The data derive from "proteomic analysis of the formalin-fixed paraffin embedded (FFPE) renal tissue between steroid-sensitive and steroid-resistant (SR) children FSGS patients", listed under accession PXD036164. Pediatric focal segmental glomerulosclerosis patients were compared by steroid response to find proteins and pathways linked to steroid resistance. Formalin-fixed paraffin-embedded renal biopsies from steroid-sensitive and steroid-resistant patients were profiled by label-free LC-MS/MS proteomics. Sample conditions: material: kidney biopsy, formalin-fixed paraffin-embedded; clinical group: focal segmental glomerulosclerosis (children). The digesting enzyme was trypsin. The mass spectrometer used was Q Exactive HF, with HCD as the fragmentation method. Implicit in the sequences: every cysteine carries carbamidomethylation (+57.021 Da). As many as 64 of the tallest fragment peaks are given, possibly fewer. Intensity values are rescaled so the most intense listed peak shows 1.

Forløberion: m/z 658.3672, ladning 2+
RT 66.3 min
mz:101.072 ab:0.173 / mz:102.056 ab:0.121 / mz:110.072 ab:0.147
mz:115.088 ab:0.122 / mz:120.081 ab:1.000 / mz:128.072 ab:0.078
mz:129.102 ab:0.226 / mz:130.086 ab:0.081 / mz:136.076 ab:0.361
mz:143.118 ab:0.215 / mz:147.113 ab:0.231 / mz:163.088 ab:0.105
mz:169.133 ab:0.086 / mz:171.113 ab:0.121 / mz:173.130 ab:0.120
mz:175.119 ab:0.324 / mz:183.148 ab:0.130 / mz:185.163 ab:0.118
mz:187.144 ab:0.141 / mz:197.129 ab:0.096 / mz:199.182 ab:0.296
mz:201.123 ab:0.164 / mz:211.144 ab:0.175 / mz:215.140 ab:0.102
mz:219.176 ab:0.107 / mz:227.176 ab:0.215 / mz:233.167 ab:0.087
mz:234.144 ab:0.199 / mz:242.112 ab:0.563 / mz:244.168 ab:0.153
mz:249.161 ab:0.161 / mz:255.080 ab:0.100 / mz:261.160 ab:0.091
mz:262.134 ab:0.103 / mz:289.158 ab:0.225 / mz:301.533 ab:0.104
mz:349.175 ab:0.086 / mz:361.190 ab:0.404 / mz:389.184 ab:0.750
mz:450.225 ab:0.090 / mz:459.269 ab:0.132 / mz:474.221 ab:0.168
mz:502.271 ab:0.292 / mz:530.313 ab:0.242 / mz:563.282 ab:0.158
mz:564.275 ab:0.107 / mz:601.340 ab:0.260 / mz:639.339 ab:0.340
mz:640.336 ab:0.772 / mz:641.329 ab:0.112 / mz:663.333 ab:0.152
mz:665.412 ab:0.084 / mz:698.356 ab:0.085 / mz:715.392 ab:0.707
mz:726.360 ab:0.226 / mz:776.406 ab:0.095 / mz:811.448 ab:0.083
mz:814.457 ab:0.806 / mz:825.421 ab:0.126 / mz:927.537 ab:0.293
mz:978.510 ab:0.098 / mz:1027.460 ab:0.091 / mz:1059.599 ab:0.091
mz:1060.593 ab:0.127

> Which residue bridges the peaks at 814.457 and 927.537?
Gap: 113.080 | Match: leucine or isoleucine (L/I) | Residue mass: 113.084

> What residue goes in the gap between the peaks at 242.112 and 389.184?
A difference of 147.072 is observed; it matches phenylalanine (F), residue mass 147.068.

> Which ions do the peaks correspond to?
175.12,y1 +R
289.16,y2 +N
459.27,y4 +GI
530.31,y5 +A
715.39,y7 +NA
814.46,y8 +V
927.54,y9 +L
128.07,b1 +[Formyl]-V
242.11,b2 +N
389.18,b3 +F
502.27,b4 +L
601.34,b5 +V
698.36,b6-NH3
361.19,a3
143.12,internal GI-CO
171.11,internal GI
233.17,internal FL-CO
261.16,internal FL
120.08,F immonium

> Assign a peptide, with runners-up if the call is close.
- [Formyl]-VNFLVNAAGINR: high